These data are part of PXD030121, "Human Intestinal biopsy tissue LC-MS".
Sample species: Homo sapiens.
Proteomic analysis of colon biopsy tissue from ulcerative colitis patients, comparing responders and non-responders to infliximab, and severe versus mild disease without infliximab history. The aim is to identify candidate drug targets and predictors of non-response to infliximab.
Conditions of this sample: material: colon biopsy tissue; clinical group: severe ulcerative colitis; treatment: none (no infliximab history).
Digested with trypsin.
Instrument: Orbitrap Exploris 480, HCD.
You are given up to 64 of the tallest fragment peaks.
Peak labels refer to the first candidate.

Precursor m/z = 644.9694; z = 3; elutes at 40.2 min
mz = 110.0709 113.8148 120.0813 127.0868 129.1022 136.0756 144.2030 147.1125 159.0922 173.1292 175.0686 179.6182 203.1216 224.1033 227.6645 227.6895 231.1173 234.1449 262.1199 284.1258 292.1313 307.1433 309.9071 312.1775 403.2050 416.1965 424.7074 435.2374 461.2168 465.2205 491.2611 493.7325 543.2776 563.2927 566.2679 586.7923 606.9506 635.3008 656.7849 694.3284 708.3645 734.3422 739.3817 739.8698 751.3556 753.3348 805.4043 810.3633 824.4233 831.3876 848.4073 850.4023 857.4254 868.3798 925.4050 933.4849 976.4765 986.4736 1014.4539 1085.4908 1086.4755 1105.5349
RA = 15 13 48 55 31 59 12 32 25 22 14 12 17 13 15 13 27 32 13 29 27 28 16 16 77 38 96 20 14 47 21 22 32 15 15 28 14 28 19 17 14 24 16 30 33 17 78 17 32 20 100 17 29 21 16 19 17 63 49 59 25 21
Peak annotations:
m/z 110.0709: imm(H)
m/z 120.0813: imm(F)
m/z 129.1022: y1-H2O
m/z 147.1125: y1
m/z 262.1199: GFG internal
m/z 307.1433: y2
m/z 416.1965: y6-NH3²⁺
m/z 424.7074: y6²⁺
m/z 461.2168: y3-NH3
m/z 734.3422: y5-NH3
m/z 751.3556: y5
m/z 753.3348: b7
m/z 810.3633: b8
m/z 831.3876: y6-NH3
m/z 848.4073: y6
m/z 976.4765: y8
m/z 1014.4539: b10
m/z 1085.4908: b11
Suggested sequence: MGLGHEQGFGAPC[+57.0215]LK[+43.0058]C[+57.0215]K
Estimated probability: 90%
Elemental formula: C81H129N25O24S3 | Mass error: +3.1 ppm | Intensity explained: 36% | Cleavages seen: 8 of 16 | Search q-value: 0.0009 | Protein's organism: Homo sapiens | Observed mass: 1931.886 Da | Stretches of unproven order: M1-Q7, C13-K15